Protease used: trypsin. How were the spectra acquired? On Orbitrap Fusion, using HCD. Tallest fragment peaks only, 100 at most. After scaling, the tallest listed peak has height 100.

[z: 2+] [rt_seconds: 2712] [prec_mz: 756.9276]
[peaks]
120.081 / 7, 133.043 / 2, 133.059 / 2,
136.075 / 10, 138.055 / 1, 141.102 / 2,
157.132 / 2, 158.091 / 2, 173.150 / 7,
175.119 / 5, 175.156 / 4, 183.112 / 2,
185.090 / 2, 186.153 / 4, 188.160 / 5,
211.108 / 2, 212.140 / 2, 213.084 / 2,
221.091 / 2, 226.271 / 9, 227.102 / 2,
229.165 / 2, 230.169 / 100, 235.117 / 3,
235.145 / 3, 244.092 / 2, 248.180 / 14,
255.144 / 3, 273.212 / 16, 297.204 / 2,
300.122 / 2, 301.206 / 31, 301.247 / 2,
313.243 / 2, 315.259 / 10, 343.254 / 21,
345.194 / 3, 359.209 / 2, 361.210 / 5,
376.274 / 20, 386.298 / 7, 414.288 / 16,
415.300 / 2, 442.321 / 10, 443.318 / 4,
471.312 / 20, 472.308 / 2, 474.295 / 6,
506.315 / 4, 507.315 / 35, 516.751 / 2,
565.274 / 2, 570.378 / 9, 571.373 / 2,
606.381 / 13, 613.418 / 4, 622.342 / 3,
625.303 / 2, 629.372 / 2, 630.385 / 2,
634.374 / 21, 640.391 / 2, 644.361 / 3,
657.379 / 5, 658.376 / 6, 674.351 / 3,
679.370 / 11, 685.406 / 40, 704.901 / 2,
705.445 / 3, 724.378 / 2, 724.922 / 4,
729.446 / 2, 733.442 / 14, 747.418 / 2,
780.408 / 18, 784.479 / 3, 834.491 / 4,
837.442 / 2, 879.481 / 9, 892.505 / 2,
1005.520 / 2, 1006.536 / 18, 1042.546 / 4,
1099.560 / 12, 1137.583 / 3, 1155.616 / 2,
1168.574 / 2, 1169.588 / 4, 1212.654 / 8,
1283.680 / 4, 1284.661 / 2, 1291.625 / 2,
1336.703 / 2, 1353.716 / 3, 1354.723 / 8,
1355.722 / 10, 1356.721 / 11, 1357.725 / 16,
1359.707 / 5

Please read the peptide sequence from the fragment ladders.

Taking the precursor at m/z 756.9276 with its charge of 2+, we get a neutral mass of 1511.841 Da.

y-ion series, C-terminus onward, starting at 19.018 (water plus a proton):
y1 376.274: +357.256 = K(+229.16)
y2 507.315: +131.041 = M
y3 622.342: +115.027 = D
y4 679.370: +57.028 = G
y5 780.408: +101.038 = T
y6 879.481: +99.073 = V
y7 1042.546: +163.065 = Y
y8 1099.560: +57.014 = G
y9 1212.654: +113.094 = L/I
What is left from the last y ion to MH+: 300.19 = A with the terminal +229.16

In the b series, reading runs from the N-terminus and begins at a proton (1.007):
b1 301.206: +300.199 = A with the terminal +229.16
b2 414.288: +113.082 = L/I
b3 471.312: +57.024 = G
b4 634.374: +163.062 = Y
b5 733.442: +99.068 = V
b6 834.491: +101.049 = T
b8 1006.536: +172.045 = perhaps D + G (order unknown)
b9 1137.583: +131.047 = M
From the final b ion to the whole peptide (MH+ minus water): 357.25 = K(+229.16)

The sequence assigned to this spectrum is [TMT6plex]-ALGYVTGDMK[TMT6plex], and its computed mass is 1511.842 Da. These steps cannot tell L from I.

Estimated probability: 0.99
Peak identities:
376.274  y1
507.315  y2
622.342  y3
679.370  y4
780.408  y5
879.481  y6
1042.546  y7
1099.560  y8
1212.654  y9
301.206  b1
414.288  b2
471.312  b3
634.374  b4
733.442  b5
834.491  b6
1006.536  b8
1137.583  b9
273.212  a1
386.298  a2
443.318  a3
606.381  a4
705.445  a5
136.075  immonium Y
230.169  cleaved tag